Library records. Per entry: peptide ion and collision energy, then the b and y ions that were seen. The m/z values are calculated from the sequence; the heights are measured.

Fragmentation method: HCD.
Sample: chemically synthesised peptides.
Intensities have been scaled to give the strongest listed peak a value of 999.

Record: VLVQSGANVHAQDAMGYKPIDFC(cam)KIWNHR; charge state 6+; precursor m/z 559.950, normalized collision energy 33
175.119 / 422 (y1)
213.160 / 999 (b2)
312.178 / 411 (y2)
312.228 / 121 (b3)
387.531 / 43 (y8+++)
426.221 / 163 (y3)
427.243 / 60 (y6++)
440.287 / 80 (b4)
495.919 / 100 (y11+++)
503.277 / 127 (b10++)
507.259 / 125 (y7++)
538.617 / 58 (y12+++)
580.793 / 207 (y8++)
611.979 / 172 (y14+++)
612.300 / 785 (y4)
638.306 / 144 (y9++)
655.659 / 139 (y15+++)
656.332 / 144 (b19+++)
660.339 / 85 (b13++)
679.338 / 127 (y16+++)
694.848 / 122 (y10++)
725.384 / 414 (y5)
732.369 / 117 (b21+++)
743.375 / 657 (y11++)
761.378 / 133 (b15++)
769.420 / 74 (b8)
807.422 / 103 (y12++)
829.732 / 84 (y20+++)
853.479 / 118 (y6)
917.464 / 155 (y14++)
1013.510 / 76 (y7)

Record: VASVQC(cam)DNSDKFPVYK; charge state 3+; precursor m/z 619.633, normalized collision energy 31
147.113 / 440 (y1)
171.113 / 728 (b2)
258.145 / 231 (b3)
310.176 / 444 (y2)
506.297 / 414 (y4)
549.285 / 76 (y9++)
606.798 / 103 (y10++)
653.366 / 112 (y5)
686.814 / 447 (y11++)
750.843 / 624 (y12++)
800.377 / 370 (y13++)
843.893 / 999 (y14++)
855.893 / 207 (b15++)
879.412 / 562 (y15++)
983.520 / 122 (y8)
1372.620 / 161 (y11)

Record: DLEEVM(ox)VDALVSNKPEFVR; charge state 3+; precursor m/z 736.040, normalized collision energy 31
175.119 / 562 (y1)
229.118 / 999 (b2)
358.161 / 330 (b3)
487.203 / 326 (b4)
594.840 / 205 (y10++)
647.351 / 506 (y5)
687.872 / 388 (y12++)
737.407 / 491 (y13++)
810.924 / 552 (y14++)
924.980 / 475 (y16++)
976.521 / 518 (y8)
989.501 / 308 (y17++)
1075.589 / 342 (y9)
1188.674 / 148 (y10)
1374.738 / 185 (y12)

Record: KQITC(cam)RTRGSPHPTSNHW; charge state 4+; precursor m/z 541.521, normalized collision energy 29
205.097 / 137 (y1)
342.156 / 32 (y2)
371.169 / 819 (y6++)
474.918 / 235 (b12+++)
507.269 / 18 (b13+++)
540.951 / 93 (b14+++)
543.231 / 59 (y4)
607.976 / 149 (b16+++)
636.308 / 57 (y16+++)
643.343 / 26 (b11++)
653.662 / 246 (b17+++)
678.994 / 92 (y17+++)
711.873 / 999 (b12++)
741.331 / 159 (y6)
911.460 / 98 (b16++)

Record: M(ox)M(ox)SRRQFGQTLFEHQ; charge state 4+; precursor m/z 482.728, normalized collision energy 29
147.076 / 139 (y1)
280.627 / 112 (y4++)
284.135 / 597 (y2)
337.169 / 28 (y5++)
342.825 / 15 (b8+++)
385.511 / 103 (b9+++)
387.693 / 4 (y6++)
411.689 / 12 (b6++)
413.178 / 333 (y3)
419.194 / 43 (b10+++)
485.223 / 15 (b7++)
513.734 / 148 (b8++)
545.278 / 12 (y13+++)
560.246 / 999 (y4)
577.763 / 576 (b9++)
594.612 / 10 (b14+++)
628.287 / 771 (b10++)
673.330 / 119 (y5)
684.829 / 72 (b11++)
774.378 / 28 (y6)

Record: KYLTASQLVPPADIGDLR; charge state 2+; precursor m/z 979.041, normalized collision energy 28
175.119 / 23 (y1)
288.203 / 195 (y2)
292.166 / 11 (b2)
405.250 / 33 (b3)
506.297 / 21 (b4)
573.336 / 111 (y5)
577.334 / 53 (b5)
664.366 / 34 (b6)
688.362 / 22 (y6)
759.400 / 13 (y7)
792.425 / 56 (b7)
856.452 / 47 (y8)
905.509 / 140 (b8)
953.505 / 999 (y9)
1004.578 / 478 (b9)
1052.573 / 170 (y10)
1101.630 / 15 (b10)
1165.658 / 111 (y11)
1293.716 / 40 (y12)
1380.748 / 112 (y13)
1384.747 / 15 (b13)
1451.785 / 47 (y14)
1552.833 / 46 (y15)
1554.853 / 14 (b15)
1665.917 / 22 (y16)
1669.880 / 23 (b16)